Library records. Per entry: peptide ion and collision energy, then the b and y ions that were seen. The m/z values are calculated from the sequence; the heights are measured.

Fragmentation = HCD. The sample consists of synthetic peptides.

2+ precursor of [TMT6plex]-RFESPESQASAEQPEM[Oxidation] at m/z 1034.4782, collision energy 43
166.05 80 (y1)
295.10 37 (y2)
386.27 47 (b1)
392.15 100 (y3)
595.80 77 (b8^2)
631.32 56 (b9^2)
662.38 47 (b3)
674.84 42 (b10^2)
749.41 14 (b4)
774.88 16 (b12^2)
975.51 28 (b6)
1062.54 18 (b7)

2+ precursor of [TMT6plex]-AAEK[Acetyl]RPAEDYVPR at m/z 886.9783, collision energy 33
175.12 8 (y1)
272.17 17 (y2)
301.21 4 (b1)
371.24 3 (y3)
372.24 3 (b2)
501.29 9 (b3)
534.30 100 (y4)
620.33 14 (b9^2)
636.84 41 (y10^2)
649.33 13 (y5)
671.39 3 (b4)
701.86 9 (b10^2)
736.88 3 (y12^2)
751.40 20 (b11^2)
799.92 7 (b12^2)
827.49 11 (b5)
946.46 16 (y8)
1124.63 9 (b8)
1239.65 72 (b9)
1272.67 4 (y10)
1402.72 3 (b10)
1501.78 12 (b11)

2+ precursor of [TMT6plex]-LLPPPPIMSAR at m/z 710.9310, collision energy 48
175.12 20 (y1)
246.16 4 (y2)
333.19 4 (y3)
337.69 3 (y6^2)
343.25 100 (b1)
386.21 5 (y7^2)
434.74 1 (y8^2)
456.34 59 (b2)
464.23 7 (y4)
553.39 4 (b3)
577.31 3 (y5)
674.37 11 (y6)
771.42 16 (y7)
868.47 17 (y8)
965.52 18 (y9)
1078.61 3 (y10)

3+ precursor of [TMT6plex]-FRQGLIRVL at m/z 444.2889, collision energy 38
132.10 21 (y1)
231.17 12 (y2)
267.17 45 (b2^2)
359.71 24 (b4^2)
377.24 35 (b1)
387.27 51 (y3)
416.26 79 (b5^2)
472.80 54 (b6^2)
477.81 6 (y8^2)
500.36 100 (y4)
533.34 32 (b2)
613.44 26 (y5)
670.46 53 (y6)
798.52 26 (y7)
831.50 5 (b5)
944.59 2 (b6)

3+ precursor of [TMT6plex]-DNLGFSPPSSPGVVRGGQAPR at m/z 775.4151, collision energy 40
175.12 36 (y1)
272.17 22 (y2)
343.21 6 (y3)
345.20 53 (b1)
371.21 2 (y7^2)
420.74 3 (y8^2)
459.24 66 (b2)
470.28 2 (y9^2)
528.29 5 (y5)
547.31 22 (y11^2)
572.32 38 (b3)
585.31 34 (y6)
590.83 11 (y12^2)
629.35 100 (b4)
634.35 4 (y13^2)
682.87 17 (y14^2)
731.40 66 (y15^2)
741.41 2 (y7)
774.92 27 (y16^2)
776.41 70 (b5)
840.48 5 (y8)
848.45 11 (y17^2)
863.45 85 (b6)
876.96 32 (y18^2)
933.50 13 (y19^2)
960.50 3 (b7)
990.52 39 (y20^2)
991.52 20 (b18^2)
1075.56 11 (b20^2)
1093.62 12 (y11)
1144.58 3 (b9)
1180.65 4 (y12)
1267.69 3 (y13)
1364.74 8 (y14)
1461.79 6 (y15)
1548.82 3 (y16)

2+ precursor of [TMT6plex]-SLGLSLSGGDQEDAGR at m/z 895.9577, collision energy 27
175.12 10 (y1)
232.14 5 (y2)
303.18 100 (y3)
317.20 23 (b1)
418.20 15 (y4)
430.29 24 (b2)
487.31 16 (b3)
547.25 3 (y5)
600.39 29 (b4)
675.31 66 (y6)
687.42 18 (b5)
737.86 1 (y15^2)
790.33 2 (y7)
800.51 19 (b6)
847.35 4 (y8)
904.38 10 (y9)
944.56 4 (b8)
991.41 16 (y10)
1001.58 2 (b9)
1104.49 7 (y11)
1116.61 36 (b10)
1191.52 14 (y12)
1304.61 4 (y13)
1361.63 13 (y14)
1373.71 5 (b12)
1474.71 7 (y15)
1488.74 26 (b13)
1559.78 2 (b14)
1616.80 3 (b15)